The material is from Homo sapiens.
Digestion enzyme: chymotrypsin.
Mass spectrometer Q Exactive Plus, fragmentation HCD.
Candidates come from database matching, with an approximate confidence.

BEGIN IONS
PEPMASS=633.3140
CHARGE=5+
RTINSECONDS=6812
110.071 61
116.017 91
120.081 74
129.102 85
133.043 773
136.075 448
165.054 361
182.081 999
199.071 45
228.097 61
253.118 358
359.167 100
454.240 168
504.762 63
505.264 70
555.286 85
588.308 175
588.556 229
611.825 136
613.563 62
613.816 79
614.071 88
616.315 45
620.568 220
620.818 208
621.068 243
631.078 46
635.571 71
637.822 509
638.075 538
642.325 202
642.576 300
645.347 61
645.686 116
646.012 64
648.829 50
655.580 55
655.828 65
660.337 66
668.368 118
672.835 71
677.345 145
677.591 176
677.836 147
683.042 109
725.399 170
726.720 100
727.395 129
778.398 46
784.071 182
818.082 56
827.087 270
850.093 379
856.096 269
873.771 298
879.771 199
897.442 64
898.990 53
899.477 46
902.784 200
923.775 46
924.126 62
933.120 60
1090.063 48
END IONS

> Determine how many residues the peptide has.
It has 28 residues.

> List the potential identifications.
SRN(deam)SKPVHTTILNPHIHLMGDESAC(cam)IAY
P(correct): 90%

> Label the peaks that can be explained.
110.071 immonium H, 133.043 immonium C(cam), 136.075 immonium Y, 182.081 y1, 253.118 y2, 359.167 b3, 454.240 b8(2+), 504.762 b9(2+), 505.264 b9(2+) M+1, 555.286 b10(2+), 611.825 b11(2+), 645.347 b17(3+), 645.686 b17(3+) M+1, 668.368 b12(2+), 683.042 b18(3+), 725.399 b13(2+), 726.720 b19(3+), 784.071 b21(3+), 827.087 b22(3+), 856.096 b23(3+), 879.771 b24(3+), 898.990 b16(2+), 933.120 b25(3+)